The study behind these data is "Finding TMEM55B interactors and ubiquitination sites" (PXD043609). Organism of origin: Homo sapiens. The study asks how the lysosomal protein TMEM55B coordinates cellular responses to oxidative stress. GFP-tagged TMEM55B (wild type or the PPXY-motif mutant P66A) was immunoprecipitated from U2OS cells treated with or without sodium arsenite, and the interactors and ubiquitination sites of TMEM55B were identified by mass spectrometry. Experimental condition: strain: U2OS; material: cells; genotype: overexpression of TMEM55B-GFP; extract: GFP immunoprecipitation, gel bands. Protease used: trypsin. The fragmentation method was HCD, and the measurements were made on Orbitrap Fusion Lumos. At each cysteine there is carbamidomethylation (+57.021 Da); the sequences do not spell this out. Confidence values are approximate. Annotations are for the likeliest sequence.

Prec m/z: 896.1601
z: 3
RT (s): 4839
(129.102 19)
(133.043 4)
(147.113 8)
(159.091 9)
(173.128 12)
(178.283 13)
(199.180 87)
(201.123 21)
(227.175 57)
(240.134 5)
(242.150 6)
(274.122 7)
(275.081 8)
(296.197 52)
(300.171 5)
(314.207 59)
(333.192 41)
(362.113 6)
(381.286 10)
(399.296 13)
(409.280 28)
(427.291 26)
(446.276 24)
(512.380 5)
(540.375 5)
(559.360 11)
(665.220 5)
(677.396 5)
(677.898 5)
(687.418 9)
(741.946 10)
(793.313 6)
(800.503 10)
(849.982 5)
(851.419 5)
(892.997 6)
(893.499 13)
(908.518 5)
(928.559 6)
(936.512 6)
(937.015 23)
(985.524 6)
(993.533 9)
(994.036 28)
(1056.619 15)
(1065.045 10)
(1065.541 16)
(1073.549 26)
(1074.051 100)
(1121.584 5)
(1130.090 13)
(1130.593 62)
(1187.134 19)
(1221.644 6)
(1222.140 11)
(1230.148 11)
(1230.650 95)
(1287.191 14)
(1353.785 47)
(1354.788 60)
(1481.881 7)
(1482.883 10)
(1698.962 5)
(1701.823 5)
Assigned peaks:
1074.051,y18^2+
1230.650,y21^2+
199.180,a2
1130.593,y19^2+
1354.788,y11
314.207,b3
227.175,b2
296.197,b3-18
333.192,y2
409.280,b4-18
994.036,y17^2+
427.291,b4
446.276,y3
937.015,y16^2+
201.123,internal LS
129.102,y1-18
1187.134,y20^2+
1065.541,y18-17^2+
1287.191,y22^2+
399.296,a4
893.499,y15^2+
173.128,internal LS-28
559.360,y4
1222.140,y21-17^2+
1482.883,y12
1065.045,y18-18^2+
800.503,y6
741.946,y12^2+
687.418,y5
159.091,imm(W)
147.113,y1
275.081,internal CN
274.122,internal IC
242.150,internal QL
985.524,y17-17^2+
928.559,y7
1221.644,y21-18^2+
362.113,internal CNS
677.898,y11^2+
512.380,a5
849.982,y14^2+
540.375,b5
1121.584,y19-18^2+
1698.962,y14
300.171,internal LW
133.043,imm(C(cam))
Candidate peptides:
1) ILSLICNSSSEKPTVQ[+0.9840]QLQILWK 45%
2) another sequence or form 55%
Measured neutral mass: 2685.458 Da